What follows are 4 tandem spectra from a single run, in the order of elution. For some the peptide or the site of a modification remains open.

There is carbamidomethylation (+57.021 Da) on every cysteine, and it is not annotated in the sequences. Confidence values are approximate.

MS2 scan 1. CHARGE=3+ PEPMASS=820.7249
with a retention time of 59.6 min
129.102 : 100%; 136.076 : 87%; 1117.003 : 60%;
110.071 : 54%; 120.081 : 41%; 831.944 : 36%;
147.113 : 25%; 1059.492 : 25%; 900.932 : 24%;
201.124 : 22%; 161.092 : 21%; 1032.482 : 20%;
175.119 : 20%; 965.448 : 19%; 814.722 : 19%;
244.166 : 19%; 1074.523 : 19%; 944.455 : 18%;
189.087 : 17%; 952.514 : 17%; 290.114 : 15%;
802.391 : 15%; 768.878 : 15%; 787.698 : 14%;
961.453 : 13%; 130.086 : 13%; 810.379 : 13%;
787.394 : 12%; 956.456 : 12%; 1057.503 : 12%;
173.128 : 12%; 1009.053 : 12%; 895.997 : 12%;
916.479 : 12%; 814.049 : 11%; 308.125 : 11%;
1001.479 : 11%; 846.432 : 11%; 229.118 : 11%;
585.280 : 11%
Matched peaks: [(175.119, "y1 +R"), (768.878, "y13++"), (900.932, "y15++ +YT"), (965.448, "y16++ +E"), (1059.492, "y18++ +ST"), (1117.003, "y19++ +D"), (956.456, "y16-H2O++"), (814.722, "precursor-H2O+++"), (136.076, "imm Y")]
Suggested sequence: VKDSTEYTGPESYVAEMIRER, 0.90
Precursor mass error: -4.5 ppm
Intensity explained: 31%
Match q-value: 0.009
Protein: Inositol 1,4,5-trisphosphate-gated calcium channel ITPR1 (Itpr1, P11881)
Taxon: Mus musculus

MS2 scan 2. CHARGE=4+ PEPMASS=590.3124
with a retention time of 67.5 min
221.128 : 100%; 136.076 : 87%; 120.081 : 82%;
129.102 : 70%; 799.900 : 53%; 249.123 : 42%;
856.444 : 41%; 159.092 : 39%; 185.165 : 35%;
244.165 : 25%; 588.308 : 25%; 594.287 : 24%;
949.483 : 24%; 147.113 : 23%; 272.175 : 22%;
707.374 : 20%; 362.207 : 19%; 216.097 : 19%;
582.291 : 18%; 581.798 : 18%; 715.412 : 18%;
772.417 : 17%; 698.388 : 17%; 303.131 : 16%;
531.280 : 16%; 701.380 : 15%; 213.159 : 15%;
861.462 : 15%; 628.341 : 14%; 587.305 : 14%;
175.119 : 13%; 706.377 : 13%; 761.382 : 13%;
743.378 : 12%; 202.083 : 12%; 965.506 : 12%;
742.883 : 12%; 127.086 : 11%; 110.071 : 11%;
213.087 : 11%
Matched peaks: [(147.113, "y1 +K"), (742.883, "y12++"), (799.900, "y13++ +N"), (856.444, "y14++ +I"), (949.483, "y15++ +W"), (249.123, "b2 +TF"), (362.207, "b3 +L"), (129.102, "y1-H2O"), (221.128, "a2"), (185.165, "int. LV-CO"), (213.159, "int. LV"), (110.071, "imm H"), (120.081, "imm F"), (159.092, "imm W"), (743.378, "y12++ M+1")]
Suggested sequence: TFLVWINEEDHLRVISMQK, 0.90
Precursor mass error: +0.1 ppm
Intensity explained: 54%
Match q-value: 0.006
Protein: Creatine kinase B-type (Ckb, Q04447)
Taxon: Mus musculus

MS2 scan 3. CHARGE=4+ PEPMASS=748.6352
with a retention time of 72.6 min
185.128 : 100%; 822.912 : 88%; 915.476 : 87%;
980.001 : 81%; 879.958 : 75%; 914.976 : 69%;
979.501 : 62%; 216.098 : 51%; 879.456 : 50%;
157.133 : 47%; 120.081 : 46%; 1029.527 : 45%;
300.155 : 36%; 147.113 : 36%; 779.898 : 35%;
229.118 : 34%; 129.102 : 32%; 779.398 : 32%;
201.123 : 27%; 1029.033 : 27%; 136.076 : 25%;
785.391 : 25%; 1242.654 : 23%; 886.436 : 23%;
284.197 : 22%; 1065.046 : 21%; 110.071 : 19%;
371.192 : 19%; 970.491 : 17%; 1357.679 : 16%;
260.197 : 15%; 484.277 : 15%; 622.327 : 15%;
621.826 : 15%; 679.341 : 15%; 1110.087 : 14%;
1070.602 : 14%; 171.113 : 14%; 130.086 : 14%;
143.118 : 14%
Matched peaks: [(147.113, "y1 +K"), (785.391, "b14++"), (886.436, "b16++ +MA"), (129.102, "y1-H2O"), (130.086, "y1-NH3"), (484.277, "y5-NH3"), (120.081, "imm F")]
Suggested sequence: LRPDRVAM(+15.99)QDATAQMAMLQFISSGLPK, 0.55 or SNRHVAVTNMNEHSSRSHSIFLINIK, 0.15
The fragments do not clearly separate these candidates.
Another precursor seems to contribute: LAVEALSSLDGDLSGRYYALK [z=3] - b2 185.128, y2 260.197, b3 284.197, y9 1070.602, y11 1242.654, y12 1357.679

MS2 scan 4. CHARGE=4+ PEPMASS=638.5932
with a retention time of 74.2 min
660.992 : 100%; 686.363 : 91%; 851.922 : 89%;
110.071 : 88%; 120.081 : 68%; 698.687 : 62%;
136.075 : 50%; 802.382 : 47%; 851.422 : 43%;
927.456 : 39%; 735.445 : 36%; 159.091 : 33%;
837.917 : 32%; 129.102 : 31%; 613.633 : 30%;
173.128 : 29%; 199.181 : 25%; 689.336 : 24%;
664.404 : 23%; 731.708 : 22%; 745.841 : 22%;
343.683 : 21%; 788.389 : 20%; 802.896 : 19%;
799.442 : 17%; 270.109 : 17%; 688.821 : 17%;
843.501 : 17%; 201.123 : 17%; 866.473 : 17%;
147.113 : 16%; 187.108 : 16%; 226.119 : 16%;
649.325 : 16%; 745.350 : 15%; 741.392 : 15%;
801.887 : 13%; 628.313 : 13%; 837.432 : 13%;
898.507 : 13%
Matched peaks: [(147.113, "y1 +K"), (686.363, "y5"), (343.683, "y5++"), (799.442, "y6 +I"), (898.507, "y7 +V"), (628.313, "b5"), (741.392, "b6 +I"), (927.456, "b8 +AD"), (649.325, "b12++"), (129.102, "y1-H2O"), (187.108, "a2"), (159.091, "imm W")]
Suggested sequence: DVQREIADLGEALATAVIPQWQK, 0.90
Precursor mass error: -0.2 ppm
Intensity explained: 25%
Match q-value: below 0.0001

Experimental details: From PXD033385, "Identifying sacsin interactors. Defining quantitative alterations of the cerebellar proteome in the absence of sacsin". Species in the dataset: Homo sapiens and Mus musculus. The sample: strain: C57BL/6; material: cerebellum; genotype: wild type; extract: whole tissue lysate (8 M urea); method: Orbitrap Exploris 480. The enzyme used for digestion was trypsin. The spectra were recorded with HCD fragmentation.